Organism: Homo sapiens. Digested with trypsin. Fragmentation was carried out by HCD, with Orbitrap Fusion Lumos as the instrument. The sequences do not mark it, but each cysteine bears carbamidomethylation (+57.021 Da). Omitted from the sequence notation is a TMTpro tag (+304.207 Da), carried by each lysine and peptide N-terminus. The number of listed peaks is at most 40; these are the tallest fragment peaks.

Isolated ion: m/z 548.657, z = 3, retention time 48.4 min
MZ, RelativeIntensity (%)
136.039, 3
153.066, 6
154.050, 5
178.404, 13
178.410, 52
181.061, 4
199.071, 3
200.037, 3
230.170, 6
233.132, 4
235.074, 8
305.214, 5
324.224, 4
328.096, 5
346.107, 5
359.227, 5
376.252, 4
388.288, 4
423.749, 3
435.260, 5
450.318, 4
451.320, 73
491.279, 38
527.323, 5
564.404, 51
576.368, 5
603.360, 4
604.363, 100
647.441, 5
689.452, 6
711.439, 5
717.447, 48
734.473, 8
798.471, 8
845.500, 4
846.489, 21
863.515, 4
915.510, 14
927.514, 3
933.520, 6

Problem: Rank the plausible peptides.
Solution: ADLIESM[Oxidation]LK
Match confidence: confident, 99%

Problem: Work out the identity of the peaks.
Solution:
| m/z | ion |
|---|---|
| 604.36 | b3 |
| 451.32 | y1 |
| 564.40 | y2 |
| 717.45 | b4 |
| 491.28 | b2 |
| 846.49 | b5 |
| 915.51 | b6-H2O |
| 235.07 | SM[Oxidation] internal |
| 798.47 | y4 |
| 734.47 | y4-CH4SO |
| 933.52 | b6 |
| 689.45 | a4 |
| 647.44 | y3-CH4SO |
| 305.21 | tag ion |
| 711.44 | y3 |
| 576.37 | a3 |
| 527.32 | precursor-CH4SO^3+ |
| 863.52 | y5-CH4SO |
| 376.25 | b1 |
| 927.51 | y5 |

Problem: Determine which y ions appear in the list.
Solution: y1, y2, y3, y4 and y5.

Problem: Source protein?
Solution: L-lactate dehydrogenase B chain (LDHB, P07195), residues 258 to 266.

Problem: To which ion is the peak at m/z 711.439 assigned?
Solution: The ion at m/z 711.439 is y3, corresponding to the last 3 residues (MLK), charge 1+.

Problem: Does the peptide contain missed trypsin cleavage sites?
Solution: The peptide contains none.